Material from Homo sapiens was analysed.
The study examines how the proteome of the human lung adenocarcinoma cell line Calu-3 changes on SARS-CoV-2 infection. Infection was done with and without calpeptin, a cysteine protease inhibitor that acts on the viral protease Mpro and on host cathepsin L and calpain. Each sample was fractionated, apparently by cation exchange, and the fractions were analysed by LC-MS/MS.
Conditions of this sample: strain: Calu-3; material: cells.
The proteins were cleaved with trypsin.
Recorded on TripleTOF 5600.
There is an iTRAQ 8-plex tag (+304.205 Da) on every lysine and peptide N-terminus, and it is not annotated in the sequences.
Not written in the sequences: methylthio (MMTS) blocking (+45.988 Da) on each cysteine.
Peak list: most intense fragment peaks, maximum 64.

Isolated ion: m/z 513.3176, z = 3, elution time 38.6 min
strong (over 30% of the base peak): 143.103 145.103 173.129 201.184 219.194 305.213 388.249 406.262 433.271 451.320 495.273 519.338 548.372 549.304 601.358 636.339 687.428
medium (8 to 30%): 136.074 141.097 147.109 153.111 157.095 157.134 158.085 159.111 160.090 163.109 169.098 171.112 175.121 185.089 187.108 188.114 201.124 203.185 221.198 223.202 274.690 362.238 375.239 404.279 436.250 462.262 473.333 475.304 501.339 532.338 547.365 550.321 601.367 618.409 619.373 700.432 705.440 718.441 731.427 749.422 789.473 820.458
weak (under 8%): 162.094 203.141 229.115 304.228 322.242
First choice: TIVSIGDPK - 0.98
PTMs: only the fixed ones | Calculated monoisotopic mass: 1536.9337 Da | Error: -1.8 ppm | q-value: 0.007 | Source protein: Serine/threonine-protein kinase PAK 2 (PAK2, Q13177) | Taxon: Homo sapiens | Precursor neutral mass: 1536.931 Da
Peak labels:
274.690  y2(2+)
305.213  tag ion
406.262  b1
451.320  y1
501.339  b2-H2O
519.338  b2
548.372  y2
618.409  b3
687.428  b4-H2O
705.440  b4